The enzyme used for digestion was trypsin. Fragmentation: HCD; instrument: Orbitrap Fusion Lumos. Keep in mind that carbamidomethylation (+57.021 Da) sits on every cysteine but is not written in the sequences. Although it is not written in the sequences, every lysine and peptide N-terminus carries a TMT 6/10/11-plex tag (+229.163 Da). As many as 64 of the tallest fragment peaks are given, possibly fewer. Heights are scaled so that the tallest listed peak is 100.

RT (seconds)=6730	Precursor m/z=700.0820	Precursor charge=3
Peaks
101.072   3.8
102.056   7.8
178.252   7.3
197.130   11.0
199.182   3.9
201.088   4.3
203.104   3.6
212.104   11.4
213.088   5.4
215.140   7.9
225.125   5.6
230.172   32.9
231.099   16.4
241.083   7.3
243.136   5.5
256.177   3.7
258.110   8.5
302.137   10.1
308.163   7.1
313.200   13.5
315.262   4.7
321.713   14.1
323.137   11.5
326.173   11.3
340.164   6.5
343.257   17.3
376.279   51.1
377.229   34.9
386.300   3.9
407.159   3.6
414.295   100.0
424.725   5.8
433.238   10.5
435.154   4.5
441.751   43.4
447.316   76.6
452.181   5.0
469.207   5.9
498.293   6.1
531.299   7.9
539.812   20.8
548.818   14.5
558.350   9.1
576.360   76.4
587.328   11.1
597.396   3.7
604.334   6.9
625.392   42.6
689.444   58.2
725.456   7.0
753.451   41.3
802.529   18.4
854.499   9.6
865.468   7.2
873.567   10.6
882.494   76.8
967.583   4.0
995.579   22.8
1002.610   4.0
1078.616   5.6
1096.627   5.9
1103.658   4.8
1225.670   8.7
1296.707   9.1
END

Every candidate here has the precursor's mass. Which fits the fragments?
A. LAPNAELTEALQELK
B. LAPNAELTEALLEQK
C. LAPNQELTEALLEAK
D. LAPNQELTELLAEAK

LAPNQELTEALLEAK (C).

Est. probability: 99%
Annotated peaks:
mz,ion
414.295,b2
882.494,b6
447.316,y2
576.360,y3
689.444,y4
376.279,y1
625.392,b4
753.451,b5
230.172,tag ion
995.579,b7
802.529,y5
343.257,b1
231.099,internal TE
212.104,internal PN
197.130,internal LT-18
873.567,y6
302.137,internal TEA
854.499,a6
1296.707,b10
558.350,y3-18
1225.670,b9
258.110,internal QE
215.140,internal LT
102.056,imm. E
865.468,b6-17
725.456,a5
340.164,internal PNQ
469.207,internal PNQE
1096.627,b8
225.125,internal EL-18
1078.616,b8-18
243.136,internal EL
213.088,internal TE-18
1103.658,y8
315.262,a1
201.088,internal EA
967.583,a7
1002.610,y7
386.300,a2
101.072,imm. Q
597.396,a4
203.104,internal TE-28